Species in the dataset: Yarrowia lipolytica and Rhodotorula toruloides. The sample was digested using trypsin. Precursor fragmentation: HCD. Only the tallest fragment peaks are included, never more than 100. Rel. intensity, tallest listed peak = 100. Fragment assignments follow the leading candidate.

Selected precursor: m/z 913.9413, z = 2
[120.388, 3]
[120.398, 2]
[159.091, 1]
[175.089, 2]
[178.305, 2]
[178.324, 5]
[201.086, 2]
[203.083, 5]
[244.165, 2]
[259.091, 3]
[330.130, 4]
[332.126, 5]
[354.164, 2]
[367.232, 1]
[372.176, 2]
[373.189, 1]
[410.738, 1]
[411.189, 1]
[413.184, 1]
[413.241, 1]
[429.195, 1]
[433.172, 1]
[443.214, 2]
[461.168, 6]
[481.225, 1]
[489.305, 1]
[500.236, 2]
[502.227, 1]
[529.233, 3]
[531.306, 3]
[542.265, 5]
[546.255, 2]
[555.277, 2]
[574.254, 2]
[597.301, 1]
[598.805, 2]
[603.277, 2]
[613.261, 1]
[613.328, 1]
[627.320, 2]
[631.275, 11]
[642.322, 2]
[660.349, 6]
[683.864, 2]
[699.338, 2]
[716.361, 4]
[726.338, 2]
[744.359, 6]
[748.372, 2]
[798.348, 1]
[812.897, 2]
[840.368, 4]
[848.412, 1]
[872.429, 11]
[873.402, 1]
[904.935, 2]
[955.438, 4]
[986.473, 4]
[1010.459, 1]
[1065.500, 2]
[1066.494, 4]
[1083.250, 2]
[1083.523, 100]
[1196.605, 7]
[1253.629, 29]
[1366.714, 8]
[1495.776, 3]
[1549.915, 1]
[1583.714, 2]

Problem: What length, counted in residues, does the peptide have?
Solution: 16 residues long.

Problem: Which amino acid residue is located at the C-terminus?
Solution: Residue: lysine (K).

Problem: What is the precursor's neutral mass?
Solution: Multiplying (m/z − 1.00728) by 2 gives a neutral mass of 1825.868 Da.

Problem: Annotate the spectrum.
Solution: y(2) = 244.165; y(4) = 531.306; y(5) = 660.349; y(7) = 872.429; y(8) = 986.473; y(9) = 1083.523; y(9)(2+) = 542.265; y(10) = 1196.605; y(10)(2+) = 598.805; y(11) = 1253.629; y(11)(2+) = 627.320; y(12) = 1366.714; y(12)(2+) = 683.864; y(14)(2+) = 812.897; y(15)(2+) = 848.412; b(2) = 203.083; b(3) = 332.126; b(4) = 461.168; b(5) = 574.254; b(6) = 631.275; b(7) = 744.359; b(14) = 1583.714; y(9)-NH3 = 1066.494; b(6)-H2O = 613.261; a(2) = 175.089; a(4) = 433.172; a(5) = 546.255; a(6) = 603.277; a(7) = 716.361; precursor-H2O(2+) = 904.935; AE internal = 201.086; EE internal = 259.091; AEE internal = 330.130; EEL-H2O internal = 354.164; EEL internal = 372.176; ELGL internal = 413.241; EELG internal = 429.195; AEEL internal = 443.214

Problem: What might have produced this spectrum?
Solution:
* MAEELGLPNPDEMRPK	99%

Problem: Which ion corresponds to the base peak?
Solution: m/z 1083.523, ion y(9), the last 9 residues (PNPDEMRPK), charge 1+.

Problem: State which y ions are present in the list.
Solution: y2, y4, y5, y7, y8, y9, y10, y11, y12, y14 and y15.

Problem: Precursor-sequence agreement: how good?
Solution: The computed m/z is 913.9424; the error is therefore -1.2 ppm.

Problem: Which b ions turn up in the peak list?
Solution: b2, b3, b4, b5, b6, b7 and b14.